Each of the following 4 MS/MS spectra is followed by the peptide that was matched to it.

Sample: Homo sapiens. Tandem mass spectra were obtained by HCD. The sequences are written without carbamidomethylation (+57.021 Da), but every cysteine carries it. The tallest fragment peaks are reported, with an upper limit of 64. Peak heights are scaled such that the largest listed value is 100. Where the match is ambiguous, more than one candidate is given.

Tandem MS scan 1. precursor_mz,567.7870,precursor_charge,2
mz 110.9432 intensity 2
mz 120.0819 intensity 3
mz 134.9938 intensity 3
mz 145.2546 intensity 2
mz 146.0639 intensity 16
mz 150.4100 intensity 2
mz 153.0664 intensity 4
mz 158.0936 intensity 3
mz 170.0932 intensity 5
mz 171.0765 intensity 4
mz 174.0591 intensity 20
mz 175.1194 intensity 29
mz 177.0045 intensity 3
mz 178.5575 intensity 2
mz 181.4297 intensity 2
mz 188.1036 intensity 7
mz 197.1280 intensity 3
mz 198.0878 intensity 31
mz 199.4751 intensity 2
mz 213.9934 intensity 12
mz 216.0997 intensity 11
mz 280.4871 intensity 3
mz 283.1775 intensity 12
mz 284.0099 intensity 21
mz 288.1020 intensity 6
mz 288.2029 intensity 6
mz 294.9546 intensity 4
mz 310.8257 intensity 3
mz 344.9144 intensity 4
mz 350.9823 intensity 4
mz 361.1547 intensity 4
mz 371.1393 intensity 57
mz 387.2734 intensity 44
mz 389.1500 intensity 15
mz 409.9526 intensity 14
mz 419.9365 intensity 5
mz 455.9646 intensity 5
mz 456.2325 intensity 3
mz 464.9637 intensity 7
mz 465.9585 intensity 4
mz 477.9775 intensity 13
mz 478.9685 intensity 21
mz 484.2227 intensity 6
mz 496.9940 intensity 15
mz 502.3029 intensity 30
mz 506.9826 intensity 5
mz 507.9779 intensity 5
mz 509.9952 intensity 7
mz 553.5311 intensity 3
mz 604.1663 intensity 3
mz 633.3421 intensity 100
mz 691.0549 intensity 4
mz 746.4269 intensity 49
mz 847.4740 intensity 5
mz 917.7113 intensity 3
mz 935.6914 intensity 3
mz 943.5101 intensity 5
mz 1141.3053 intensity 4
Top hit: [+42.0106]-MNTLMDVLR
Posterior probability: 0.99
Theoretical neutral mass: 1133.5573 Da; Precursor mass error: +1.9 ppm; Species: Homo sapiens
Assignments:
mz 110.9432 intensity 2 none
mz 120.0819 intensity 3 none
mz 134.9938 intensity 3 none
mz 145.2546 intensity 2 none
mz 146.0639 intensity 16 a1
mz 150.4100 intensity 2 none
mz 153.0664 intensity 4 none
mz 158.0936 intensity 3 y1-NH3
mz 170.0932 intensity 5 none
mz 171.0765 intensity 4 none
mz 174.0591 intensity 20 b1
mz 175.1194 intensity 29 y1
mz 177.0045 intensity 3 none
mz 178.5575 intensity 2 none
mz 181.4297 intensity 2 none
mz 188.1036 intensity 7 int. NT-CO
mz 197.1280 intensity 3 none
mz 198.0878 intensity 31 int. NT-H2O
mz 199.4751 intensity 2 none
mz 213.9934 intensity 12 none
mz 216.0997 intensity 11 int. NT
mz 280.4871 intensity 3 none
mz 283.1775 intensity 12 none
mz 284.0099 intensity 21 none
mz 288.1020 intensity 6 b2
mz 288.2029 intensity 6 y2
mz 294.9546 intensity 4 none
mz 310.8257 intensity 3 none
mz 344.9144 intensity 4 none
mz 350.9823 intensity 4 none
mz 361.1547 intensity 4 a3
mz 371.1393 intensity 57 b3-H2O
mz 387.2734 intensity 44 y3
mz 389.1500 intensity 15 b3
mz 409.9526 intensity 14 none
mz 419.9365 intensity 5 none
mz 455.9646 intensity 5 none
mz 456.2325 intensity 3 none
mz 464.9637 intensity 7 none
mz 465.9585 intensity 4 none
mz 477.9775 intensity 13 none
mz 478.9685 intensity 21 none
mz 484.2227 intensity 6 b4-H2O
mz 496.9940 intensity 15 none
mz 502.3029 intensity 30 y4
mz 506.9826 intensity 5 none
mz 507.9779 intensity 5 none
mz 509.9952 intensity 7 none
mz 553.5311 intensity 3 none
mz 604.1663 intensity 3 none
mz 633.3421 intensity 100 y5
mz 691.0549 intensity 4 none
mz 746.4269 intensity 49 y6
mz 847.4740 intensity 5 y7
mz 917.7113 intensity 3 none
mz 935.6914 intensity 3 none
mz 943.5101 intensity 5 y8-H2O
mz 1141.3053 intensity 4 none

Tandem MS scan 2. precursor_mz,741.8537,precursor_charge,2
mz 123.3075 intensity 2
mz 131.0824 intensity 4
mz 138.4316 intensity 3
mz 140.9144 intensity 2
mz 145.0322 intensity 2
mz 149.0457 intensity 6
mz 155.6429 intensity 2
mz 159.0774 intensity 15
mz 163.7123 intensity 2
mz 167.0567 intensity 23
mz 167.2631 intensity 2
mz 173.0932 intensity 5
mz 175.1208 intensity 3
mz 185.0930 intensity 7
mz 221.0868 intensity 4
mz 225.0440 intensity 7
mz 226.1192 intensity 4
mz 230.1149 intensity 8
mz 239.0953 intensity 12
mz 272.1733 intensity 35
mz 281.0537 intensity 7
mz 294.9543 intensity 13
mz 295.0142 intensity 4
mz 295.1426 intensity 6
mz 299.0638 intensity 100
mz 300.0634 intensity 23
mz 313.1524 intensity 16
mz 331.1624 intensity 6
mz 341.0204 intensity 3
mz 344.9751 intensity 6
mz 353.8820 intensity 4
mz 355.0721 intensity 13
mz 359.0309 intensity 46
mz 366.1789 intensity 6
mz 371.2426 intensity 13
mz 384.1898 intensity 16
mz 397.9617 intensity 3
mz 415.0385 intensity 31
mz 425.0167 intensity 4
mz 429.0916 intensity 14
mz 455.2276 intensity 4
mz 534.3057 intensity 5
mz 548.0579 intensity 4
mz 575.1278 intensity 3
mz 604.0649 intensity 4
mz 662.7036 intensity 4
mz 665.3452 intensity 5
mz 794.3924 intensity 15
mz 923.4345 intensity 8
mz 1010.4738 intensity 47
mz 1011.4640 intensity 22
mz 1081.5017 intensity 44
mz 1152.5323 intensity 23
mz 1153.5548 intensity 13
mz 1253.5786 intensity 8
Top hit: SAATAASEEMYVPR
Posterior probability: 0.99
Theoretical neutral mass: 1481.6820 Da; Precursor mass error: +7.3 ppm; Species: Homo sapiens
Assignments:
mz 123.3075 intensity 2 none
mz 131.0824 intensity 4 a2
mz 138.4316 intensity 3 none
mz 140.9144 intensity 2 none
mz 145.0322 intensity 2 none
mz 149.0457 intensity 6 none
mz 155.6429 intensity 2 none
mz 159.0774 intensity 15 b2
mz 163.7123 intensity 2 none
mz 167.0567 intensity 23 none
mz 167.2631 intensity 2 none
mz 173.0932 intensity 5 none
mz 175.1208 intensity 3 y1
mz 185.0930 intensity 7 none
mz 221.0868 intensity 4 none
mz 225.0440 intensity 7 none
mz 226.1192 intensity 4 none
mz 230.1149 intensity 8 b3
mz 239.0953 intensity 12 none
mz 272.1733 intensity 35 y2
mz 281.0537 intensity 7 none
mz 294.9543 intensity 13 none
mz 295.0142 intensity 4 none
mz 295.1426 intensity 6 none
mz 299.0638 intensity 100 none
mz 300.0634 intensity 23 none
mz 313.1524 intensity 16 b4-H2O
mz 331.1624 intensity 6 b4
mz 341.0204 intensity 3 none
mz 344.9751 intensity 6 none
mz 353.8820 intensity 4 none
mz 355.0721 intensity 13 none
mz 359.0309 intensity 46 none
mz 366.1789 intensity 6 none
mz 371.2426 intensity 13 y3
mz 384.1898 intensity 16 b5-H2O
mz 397.9617 intensity 3 none
mz 415.0385 intensity 31 none
mz 425.0167 intensity 4 none
mz 429.0916 intensity 14 none
mz 455.2276 intensity 4 b6-H2O
mz 534.3057 intensity 5 y4
mz 548.0579 intensity 4 none
mz 575.1278 intensity 3 none
mz 604.0649 intensity 4 none
mz 662.7036 intensity 4 none
mz 665.3452 intensity 5 y5
mz 794.3924 intensity 15 y6
mz 923.4345 intensity 8 y7
mz 1010.4738 intensity 47 y8
mz 1011.4640 intensity 22 none
mz 1081.5017 intensity 44 y9
mz 1152.5323 intensity 23 y10
mz 1153.5548 intensity 13 none
mz 1253.5786 intensity 8 y11

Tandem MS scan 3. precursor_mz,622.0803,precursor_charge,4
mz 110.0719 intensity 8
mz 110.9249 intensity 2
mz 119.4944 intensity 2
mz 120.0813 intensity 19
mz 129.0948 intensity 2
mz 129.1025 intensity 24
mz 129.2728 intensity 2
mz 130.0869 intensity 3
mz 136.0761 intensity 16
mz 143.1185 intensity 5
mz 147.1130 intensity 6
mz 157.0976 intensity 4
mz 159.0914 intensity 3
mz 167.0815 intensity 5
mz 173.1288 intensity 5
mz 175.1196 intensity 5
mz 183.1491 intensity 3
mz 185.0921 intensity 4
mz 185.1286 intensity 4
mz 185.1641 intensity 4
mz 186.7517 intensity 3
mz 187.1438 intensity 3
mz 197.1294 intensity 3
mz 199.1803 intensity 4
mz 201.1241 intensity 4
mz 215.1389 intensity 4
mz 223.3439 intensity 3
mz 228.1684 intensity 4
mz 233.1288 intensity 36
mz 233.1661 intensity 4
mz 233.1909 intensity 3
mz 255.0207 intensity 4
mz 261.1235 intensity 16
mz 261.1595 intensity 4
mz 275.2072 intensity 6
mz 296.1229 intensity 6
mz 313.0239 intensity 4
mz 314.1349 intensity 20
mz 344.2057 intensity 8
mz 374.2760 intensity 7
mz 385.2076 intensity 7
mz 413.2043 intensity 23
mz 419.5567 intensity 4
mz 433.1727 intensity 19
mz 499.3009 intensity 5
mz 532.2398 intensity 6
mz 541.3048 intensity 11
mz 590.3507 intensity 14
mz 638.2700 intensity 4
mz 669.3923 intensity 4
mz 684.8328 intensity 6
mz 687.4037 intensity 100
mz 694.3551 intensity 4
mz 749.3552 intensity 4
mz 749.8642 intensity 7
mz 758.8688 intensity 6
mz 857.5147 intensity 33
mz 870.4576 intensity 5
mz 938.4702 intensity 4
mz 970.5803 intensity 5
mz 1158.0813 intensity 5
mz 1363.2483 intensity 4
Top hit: PYGDVLIHAGDFTELGLPSEVKK
Posterior probability: 0.90
Theoretical neutral mass: 2484.2900 Da; Precursor mass error: +0.8 ppm; Species: Homo sapiens
Assignments:
mz 110.0719 intensity 8 imm H
mz 110.9249 intensity 2 none
mz 119.4944 intensity 2 none
mz 120.0813 intensity 19 imm F
mz 129.0948 intensity 2 none
mz 129.1025 intensity 24 y1-H2O
mz 129.2728 intensity 2 none
mz 130.0869 intensity 3 y1-NH3
mz 136.0761 intensity 16 imm Y
mz 143.1185 intensity 5 none
mz 147.1130 intensity 6 y1
mz 157.0976 intensity 4 int. PS-CO
mz 159.0914 intensity 3 none
mz 167.0815 intensity 5 int. PS-H2O
mz 173.1288 intensity 5 none
mz 175.1196 intensity 5 none
mz 183.1491 intensity 3 none
mz 185.0921 intensity 4 int. PS
mz 185.1286 intensity 4 none
mz 185.1641 intensity 4 none
mz 186.7517 intensity 3 none
mz 187.1438 intensity 3 none
mz 197.1294 intensity 3 none
mz 199.1803 intensity 4 none
mz 201.1241 intensity 4 none
mz 215.1389 intensity 4 none
mz 223.3439 intensity 3 none
mz 228.1684 intensity 4 int. VK
mz 233.1288 intensity 36 a2
mz 233.1661 intensity 4 none
mz 233.1909 intensity 3 none
mz 255.0207 intensity 4 none
mz 261.1235 intensity 16 b2
mz 261.1595 intensity 4 none
mz 275.2072 intensity 6 y2
mz 296.1229 intensity 6 int. PSE-H2O
mz 313.0239 intensity 4 none
mz 314.1349 intensity 20 int. PSE
mz 344.2057 intensity 8 y6²⁺
mz 374.2760 intensity 7 y3
mz 385.2076 intensity 7 int. GDVL
mz 413.2043 intensity 23 int. PSEV
mz 419.5567 intensity 4 none
mz 433.1727 intensity 19 b4
mz 499.3009 intensity 5 none
mz 532.2398 intensity 6 b5
mz 541.3048 intensity 11 none
mz 590.3507 intensity 14 y5
mz 638.2700 intensity 4 none
mz 669.3923 intensity 4 y6-H2O
mz 684.8328 intensity 6 b13-H2O²⁺
mz 687.4037 intensity 100 y6
mz 694.3551 intensity 4 none
mz 749.3552 intensity 4 b14-H2O²⁺
mz 749.8642 intensity 7 none
mz 758.8688 intensity 6 none
mz 857.5147 intensity 33 y8
mz 870.4576 intensity 5 none
mz 938.4702 intensity 4 none
mz 970.5803 intensity 5 none
mz 1158.0813 intensity 5 none
mz 1363.2483 intensity 4 none

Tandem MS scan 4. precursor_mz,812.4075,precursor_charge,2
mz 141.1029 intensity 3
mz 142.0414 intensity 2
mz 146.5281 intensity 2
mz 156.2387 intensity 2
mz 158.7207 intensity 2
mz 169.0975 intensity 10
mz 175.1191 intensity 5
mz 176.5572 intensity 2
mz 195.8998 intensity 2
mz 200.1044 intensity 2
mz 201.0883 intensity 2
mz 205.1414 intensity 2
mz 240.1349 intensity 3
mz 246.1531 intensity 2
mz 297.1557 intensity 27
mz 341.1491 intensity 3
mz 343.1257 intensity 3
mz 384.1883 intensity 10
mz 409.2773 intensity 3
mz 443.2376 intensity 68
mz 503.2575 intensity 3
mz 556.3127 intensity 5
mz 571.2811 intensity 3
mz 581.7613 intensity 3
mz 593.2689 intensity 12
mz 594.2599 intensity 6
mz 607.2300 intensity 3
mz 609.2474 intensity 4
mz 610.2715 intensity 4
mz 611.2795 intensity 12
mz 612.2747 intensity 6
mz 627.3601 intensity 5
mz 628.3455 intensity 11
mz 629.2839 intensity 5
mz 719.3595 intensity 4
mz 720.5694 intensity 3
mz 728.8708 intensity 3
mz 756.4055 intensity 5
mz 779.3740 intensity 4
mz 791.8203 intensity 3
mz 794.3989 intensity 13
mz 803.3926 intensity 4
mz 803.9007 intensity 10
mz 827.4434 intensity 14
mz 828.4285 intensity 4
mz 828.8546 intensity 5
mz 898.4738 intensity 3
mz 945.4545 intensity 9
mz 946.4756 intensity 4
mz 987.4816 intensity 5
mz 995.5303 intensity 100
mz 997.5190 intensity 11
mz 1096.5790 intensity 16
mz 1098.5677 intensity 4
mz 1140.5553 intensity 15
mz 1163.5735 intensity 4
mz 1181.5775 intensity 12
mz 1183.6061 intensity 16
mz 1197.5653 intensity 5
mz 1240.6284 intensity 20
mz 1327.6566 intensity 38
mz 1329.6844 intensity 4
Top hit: PAQSGSTPAAEALPGGGR
Posterior probability: 0.99
Theoretical neutral mass: 1622.8012 Da; Precursor mass error: -0.5 ppm; Species: Homo sapiens
Assignments:
mz 141.1029 intensity 3 a2
mz 142.0414 intensity 2 none
mz 146.5281 intensity 2 none
mz 156.2387 intensity 2 none
mz 158.7207 intensity 2 none
mz 169.0975 intensity 10 b2
mz 175.1191 intensity 5 y1
mz 176.5572 intensity 2 none
mz 195.8998 intensity 2 none
mz 200.1044 intensity 2 int. AQ
mz 201.0883 intensity 2 int. AE
mz 205.1414 intensity 2 none
mz 240.1349 intensity 3 int. PAA
mz 246.1531 intensity 2 none
mz 297.1557 intensity 27 b3
mz 341.1491 intensity 3 none
mz 343.1257 intensity 3 none
mz 384.1883 intensity 10 b4
mz 409.2773 intensity 3 none
mz 443.2376 intensity 68 y5
mz 503.2575 intensity 3 none
mz 556.3127 intensity 5 y6
mz 571.2811 intensity 3 none
mz 581.7613 intensity 3 none
mz 593.2689 intensity 12 none
mz 594.2599 intensity 6 none
mz 607.2300 intensity 3 none
mz 609.2474 intensity 4 none
mz 610.2715 intensity 4 none
mz 611.2795 intensity 12 b7-H2O
mz 612.2747 intensity 6 none
mz 627.3601 intensity 5 y7
mz 628.3455 intensity 11 none
mz 629.2839 intensity 5 b7
mz 719.3595 intensity 4 y16-H2O²⁺
mz 720.5694 intensity 3 none
mz 728.8708 intensity 3 none
mz 756.4055 intensity 5 y8
mz 779.3740 intensity 4 b9-H2O
mz 791.8203 intensity 3 none
mz 794.3989 intensity 13 none
mz 803.3926 intensity 4 prec-H2O²⁺
mz 803.9007 intensity 10 prec-NH3²⁺
mz 827.4434 intensity 14 y9
mz 828.4285 intensity 4 none
mz 828.8546 intensity 5 none
mz 898.4738 intensity 3 y10
mz 945.4545 intensity 9 none
mz 946.4756 intensity 4 none
mz 987.4816 intensity 5 none
mz 995.5303 intensity 100 y11
mz 997.5190 intensity 11 none
mz 1096.5790 intensity 16 y12
mz 1098.5677 intensity 4 none
mz 1140.5553 intensity 15 none
mz 1163.5735 intensity 4 b13-H2O
mz 1181.5775 intensity 12 b13
mz 1183.6061 intensity 16 y13
mz 1197.5653 intensity 5 none
mz 1240.6284 intensity 20 y14
mz 1327.6566 intensity 38 y15
mz 1329.6844 intensity 4 none